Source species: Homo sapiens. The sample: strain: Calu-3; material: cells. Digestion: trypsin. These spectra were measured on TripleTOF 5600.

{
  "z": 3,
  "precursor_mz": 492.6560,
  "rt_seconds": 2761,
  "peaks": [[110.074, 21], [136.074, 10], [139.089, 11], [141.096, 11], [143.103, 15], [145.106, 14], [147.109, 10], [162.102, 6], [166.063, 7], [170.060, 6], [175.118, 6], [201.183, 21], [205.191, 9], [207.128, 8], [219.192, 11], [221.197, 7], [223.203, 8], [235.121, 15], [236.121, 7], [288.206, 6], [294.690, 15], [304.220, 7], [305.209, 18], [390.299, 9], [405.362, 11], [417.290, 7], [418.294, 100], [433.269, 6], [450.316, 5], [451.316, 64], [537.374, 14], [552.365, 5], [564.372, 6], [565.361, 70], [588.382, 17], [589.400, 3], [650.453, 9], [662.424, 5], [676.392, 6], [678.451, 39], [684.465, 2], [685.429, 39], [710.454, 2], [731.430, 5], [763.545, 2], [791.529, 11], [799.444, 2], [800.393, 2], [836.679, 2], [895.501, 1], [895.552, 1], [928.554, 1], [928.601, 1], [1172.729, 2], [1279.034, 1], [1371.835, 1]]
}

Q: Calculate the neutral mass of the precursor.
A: (m/z − 1.00728) × 3 = 1474.946 Da.

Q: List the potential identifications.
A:
#1 (+304.21)-LFLLPHK(+304.21) - high, 99%

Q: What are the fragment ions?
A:
294.690: y2++
305.209: intact tag
390.299: a1
418.294: b1
451.316: y1
537.374: a2
565.361: b2
650.453: a3
678.451: b3
685.429: y3
791.529: b4

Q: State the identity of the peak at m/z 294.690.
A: m/z 294.690 represents y2++, namely the last 2 residues (HK), charge 2+.